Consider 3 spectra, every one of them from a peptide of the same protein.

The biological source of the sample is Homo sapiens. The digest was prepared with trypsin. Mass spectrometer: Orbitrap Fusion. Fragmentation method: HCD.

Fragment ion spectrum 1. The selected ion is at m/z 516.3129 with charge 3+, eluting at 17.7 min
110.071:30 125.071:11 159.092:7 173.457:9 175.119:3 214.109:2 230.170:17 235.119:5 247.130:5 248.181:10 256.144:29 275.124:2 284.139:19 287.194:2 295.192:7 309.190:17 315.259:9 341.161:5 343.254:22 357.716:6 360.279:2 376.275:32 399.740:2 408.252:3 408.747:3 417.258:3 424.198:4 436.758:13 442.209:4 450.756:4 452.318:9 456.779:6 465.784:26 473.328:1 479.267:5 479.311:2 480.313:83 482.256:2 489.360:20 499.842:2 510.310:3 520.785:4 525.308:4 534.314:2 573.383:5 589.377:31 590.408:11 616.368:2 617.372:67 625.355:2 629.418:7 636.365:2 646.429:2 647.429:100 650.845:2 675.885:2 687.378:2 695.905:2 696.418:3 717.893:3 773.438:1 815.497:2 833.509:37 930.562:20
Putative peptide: [TMT6plex]-IHHPWGTIK[TMT6plex]
Match confidence: near certain
Annotation:
| m/z | ion |
|---|---|
| 110.071 | imm. H |
| 159.092 | imm. W |
| 230.170 | intact tag |
| 235.119 | internal HP |
| 247.130 | internal HH-CO |
| 256.144 | internal PW-CO |
| 275.124 | internal HH |
| 284.139 | internal PW |
| 287.194 | y3-NH3²⁺ |
| 309.190 | b3²⁺ |
| 315.259 | a1 |
| 341.161 | internal PWG |
| 343.254 | b1 |
| 357.716 | b4²⁺ |
| 376.275 | y1 |
| 408.252 | y5-H2O²⁺ |
| 408.747 | y5-NH3²⁺ |
| 417.258 | y5²⁺ |
| 442.209 | internal PWGT |
| 450.756 | b5²⁺ |
| 452.318 | a2 |
| 456.779 | y6-H2O²⁺ |
| 465.784 | y6²⁺ |
| 479.267 | b6²⁺ |
| 480.313 | b2 |
| 489.360 | y2 |
| 510.310 | parent-H2O³⁺ |
| 520.785 | b7-H2O²⁺ |
| 525.308 | y7-H2O²⁺ |
| 534.314 | y7²⁺ |
| 573.383 | y3-NH3 |
| 589.377 | a3 |
| 590.408 | y3 |
| 617.372 | b3 |
| 629.418 | y4-H2O |
| 647.429 | y4 |
| 696.418 | b4-H2O |
| 815.497 | y5-H2O |
| 833.509 | y5 |
| 930.562 | y6 |

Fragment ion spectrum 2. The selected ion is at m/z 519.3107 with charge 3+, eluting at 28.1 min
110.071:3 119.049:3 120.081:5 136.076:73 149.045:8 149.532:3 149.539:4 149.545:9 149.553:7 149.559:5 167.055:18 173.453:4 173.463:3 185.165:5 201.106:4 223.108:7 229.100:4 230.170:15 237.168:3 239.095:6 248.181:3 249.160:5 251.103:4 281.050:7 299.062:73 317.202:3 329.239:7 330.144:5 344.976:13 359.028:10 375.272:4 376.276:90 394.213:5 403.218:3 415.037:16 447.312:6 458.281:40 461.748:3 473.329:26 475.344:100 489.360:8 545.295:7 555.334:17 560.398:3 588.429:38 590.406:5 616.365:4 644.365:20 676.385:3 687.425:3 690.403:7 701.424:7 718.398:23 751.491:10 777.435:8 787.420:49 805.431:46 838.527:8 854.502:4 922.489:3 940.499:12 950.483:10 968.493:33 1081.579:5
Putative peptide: [TMT6plex]-VEPYSYLVK[TMT6plex]
Match confidence: near certain
Annotation:
| m/z | ion |
|---|---|
| 136.076 | imm. Y |
| 223.108 | internal YS-CO |
| 230.170 | intact tag |
| 251.103 | internal YS |
| 329.239 | b1 |
| 376.276 | y1 |
| 458.281 | b2 |
| 475.344 | y2 |
| 555.334 | b3 |
| 588.429 | y3 |
| 690.403 | a4 |
| 718.398 | b4 |
| 751.491 | y4 |
| 777.435 | a5 |
| 787.420 | b5-H2O |
| 805.431 | b5 |
| 838.527 | y5 |
| 940.499 | a6 |
| 950.483 | b6-H2O |
| 968.493 | b6 |
| 1081.579 | b7 |

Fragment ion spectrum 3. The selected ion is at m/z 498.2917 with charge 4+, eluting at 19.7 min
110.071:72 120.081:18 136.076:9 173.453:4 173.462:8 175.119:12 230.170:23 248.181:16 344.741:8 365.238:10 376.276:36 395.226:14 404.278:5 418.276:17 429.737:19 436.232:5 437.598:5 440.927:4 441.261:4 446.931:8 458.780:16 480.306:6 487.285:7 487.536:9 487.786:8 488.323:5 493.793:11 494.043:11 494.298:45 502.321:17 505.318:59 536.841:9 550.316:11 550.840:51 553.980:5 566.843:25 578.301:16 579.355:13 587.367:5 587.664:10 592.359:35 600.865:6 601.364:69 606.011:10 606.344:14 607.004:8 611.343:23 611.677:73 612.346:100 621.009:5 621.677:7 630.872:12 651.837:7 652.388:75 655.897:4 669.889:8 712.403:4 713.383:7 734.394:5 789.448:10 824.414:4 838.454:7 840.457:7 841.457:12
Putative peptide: [TMT6plex]-AK[TMT6plex]EEAITHFEK[TMT6plex]
Match confidence: very likely
Annotation:
| m/z | ion |
|---|---|
| 110.071 | imm. H |
| 120.081 | imm. F |
| 230.170 | intact tag |
| 376.276 | y1 |
| 395.226 | y4²⁺ |
| 446.931 | b8³⁺ |
| 458.780 | b4²⁺ |
| 493.793 | parent-H2O⁴⁺ |
| 494.043 | parent-NH3⁴⁺ |
| 494.298 | b5²⁺ |
| 505.318 | y2 |
| 550.840 | b6²⁺ |
| 592.359 | b7-H2O²⁺ |
| 601.364 | b7²⁺ |
| 652.388 | y3 |
| 669.889 | b8²⁺ |
| 789.448 | y4 |

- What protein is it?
  E3 ubiquitin-protein ligase TRIM36 (TRIM36, Q9NQ86).

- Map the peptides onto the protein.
  IHHPWGTIK (185-193), AKEEAITHFEK (295-305), VEPYSYLVK (580-588).

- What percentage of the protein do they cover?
  A total of 29 of 728 residues (4%).